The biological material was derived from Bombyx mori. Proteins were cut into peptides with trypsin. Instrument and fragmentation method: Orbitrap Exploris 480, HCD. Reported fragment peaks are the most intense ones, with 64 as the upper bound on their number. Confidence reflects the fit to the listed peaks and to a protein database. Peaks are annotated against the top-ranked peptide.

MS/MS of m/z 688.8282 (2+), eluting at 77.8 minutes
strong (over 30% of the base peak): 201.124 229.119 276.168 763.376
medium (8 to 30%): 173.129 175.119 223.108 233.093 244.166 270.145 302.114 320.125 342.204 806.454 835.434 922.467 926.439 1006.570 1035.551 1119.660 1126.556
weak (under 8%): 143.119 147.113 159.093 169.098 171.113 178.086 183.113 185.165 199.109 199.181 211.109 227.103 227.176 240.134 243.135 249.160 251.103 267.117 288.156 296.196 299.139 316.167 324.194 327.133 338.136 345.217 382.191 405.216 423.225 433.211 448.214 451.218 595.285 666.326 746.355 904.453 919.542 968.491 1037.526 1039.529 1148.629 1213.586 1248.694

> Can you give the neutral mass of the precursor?
Taking the proton mass 1.00728 off the m/z and then multiplying by 2 gives 1375.642 Da.

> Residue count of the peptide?
The peptide is 12 residues long.

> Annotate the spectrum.
y1 = 175.12; y2 = 276.17; y4 = 448.21; y5 = 595.29; y6 = 666.33; y7 = 763.38; y7++ = 382.19; y8 = 926.44; y9 = 1039.53; y10 = 1126.56; y11 = 1213.59; b2 = 251.10; b3 = 338.14; b4 = 451.22; y7-NH3 = 746.36; b2-H2O = 233.09; b3-H2O = 320.13; b4-H2O = 433.21; a2 = 223.11; a4 = 423.23; PA internal = 169.10; SL-CO internal = 173.13; SL-H2O internal = 183.11; SL internal = 201.12; SSL-H2O internal = 270.15; SSL internal = 288.16; PAF internal = 316.17

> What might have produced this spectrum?
- YSSLYPAFGDTR: high

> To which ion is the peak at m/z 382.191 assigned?
m/z 382.191 represents y7++, namely the last 7 residues (PAFGDTR), charge 2+.

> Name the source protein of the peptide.
Alpha-soluble NSF attachment protein (101743209, A0A8R2AG35), residues 226 to 237.

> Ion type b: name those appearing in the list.
b2, b3 and b4.

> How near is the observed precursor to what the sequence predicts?
From the calculated m/z, 688.8277, an error of +0.7 ppm follows.